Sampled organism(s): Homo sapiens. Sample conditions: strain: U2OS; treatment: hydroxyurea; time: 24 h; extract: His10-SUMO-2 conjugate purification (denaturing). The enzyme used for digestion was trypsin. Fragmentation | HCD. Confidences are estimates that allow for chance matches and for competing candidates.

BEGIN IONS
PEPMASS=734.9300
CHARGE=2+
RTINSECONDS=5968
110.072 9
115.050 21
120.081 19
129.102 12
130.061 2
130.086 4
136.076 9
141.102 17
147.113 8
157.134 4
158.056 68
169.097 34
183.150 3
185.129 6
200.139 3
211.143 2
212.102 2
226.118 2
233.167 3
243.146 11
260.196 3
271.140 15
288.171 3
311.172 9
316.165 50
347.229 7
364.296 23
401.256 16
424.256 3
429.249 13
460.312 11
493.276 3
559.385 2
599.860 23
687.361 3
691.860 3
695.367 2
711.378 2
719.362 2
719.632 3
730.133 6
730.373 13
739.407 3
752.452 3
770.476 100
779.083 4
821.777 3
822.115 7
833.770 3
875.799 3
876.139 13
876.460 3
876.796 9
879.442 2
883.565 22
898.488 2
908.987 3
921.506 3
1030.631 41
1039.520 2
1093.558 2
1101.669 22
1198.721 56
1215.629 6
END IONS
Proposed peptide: (+43.01)-NIPAFLPNVLSLK (secure)
Molecular formula: C69H113N17O18
Theoretical neutral mass: 1467.8450 Da
Mass error: +0.3 ppm
Share of listed intensity explained: 73%
Bonds covered: 11 of 12
Species: Homo sapiens
Stretches of unproven order: P7-N8
Interpreted peaks:
y1: 147.113
y2: 260.196
y3: 347.229
y4: 460.312
y5: 559.385
y7: 770.476
y8: 883.565
y9: 1030.631
y10: 1101.669
y11: 1198.721
y11^2: 599.860
b1: 158.056
b2: 271.140
y1-18: 129.102
y1-17: 130.086
a1: 130.061
a2: 243.146
int. PA-28: 141.102
int. PA: 169.097
int. IP-28: 183.150
int. IP: 211.143
int. PN: 212.102
int. PNV: 311.172
int. PAF: 316.165
int. LPNV: 424.256
int. IPAF: 429.249
imm. F: 120.081